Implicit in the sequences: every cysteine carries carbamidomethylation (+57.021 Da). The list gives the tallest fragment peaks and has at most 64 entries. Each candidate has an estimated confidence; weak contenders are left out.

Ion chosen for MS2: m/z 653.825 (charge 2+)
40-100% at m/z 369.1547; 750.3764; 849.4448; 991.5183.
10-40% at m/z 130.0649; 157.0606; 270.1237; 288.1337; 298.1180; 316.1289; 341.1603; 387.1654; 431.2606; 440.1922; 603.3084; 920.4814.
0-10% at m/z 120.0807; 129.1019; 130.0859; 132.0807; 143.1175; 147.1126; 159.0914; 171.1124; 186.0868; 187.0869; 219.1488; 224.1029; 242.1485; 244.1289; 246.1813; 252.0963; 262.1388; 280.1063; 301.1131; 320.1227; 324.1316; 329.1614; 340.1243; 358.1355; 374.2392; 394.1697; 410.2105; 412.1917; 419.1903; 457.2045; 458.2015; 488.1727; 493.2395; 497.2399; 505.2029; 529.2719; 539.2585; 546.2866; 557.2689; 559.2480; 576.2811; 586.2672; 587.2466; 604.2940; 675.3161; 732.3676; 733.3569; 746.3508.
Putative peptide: EWAAVFGDGQVK
ID confidence: very strong
Calculated mass: 1305.6354 Da; Share of listed intensity explained: 77%; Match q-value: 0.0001; Observed mass: 1305.635 Da
Marked peaks: 120.0807: imm(F), 129.1019: y1-H2O+, 130.0859: y1-NH3+, 143.1175: int(AV-CO), 147.1126: y1+, 159.0914: imm(W), 171.1124: int(AV), 186.0868: int(GQ), 242.1485: int(AAV), 246.1813: y2+, 288.1337: a2+, 298.1180: b2-H2O+, 301.1131: int(DGQ), 316.1289: b2+, 320.1227: int(FGD), 329.1614: int(WAA), 358.1355: int(GDGQ), 369.1547: b3-H2O+, 374.2392: y3+, 387.1654: b3+, 419.1903: int(VFGD), 431.2606: y4+, 440.1922: b4-H2O+, 458.2015: b4+, 529.2719: a5+, 539.2585: b5-H2O+, 546.2866: y5+, 557.2689: b5+, 603.3084: y6+, 732.3676: y7-H2O+, 733.3569: y7-NH3+, 750.3764: y7+, 849.4448: y8+, 920.4814: y9+, 991.5183: y10+

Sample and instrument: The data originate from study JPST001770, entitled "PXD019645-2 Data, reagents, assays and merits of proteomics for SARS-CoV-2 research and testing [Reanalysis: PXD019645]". Proteins were cut into peptides with trypsin. The instrument in this experiment was Orbitrap Fusion Lumos.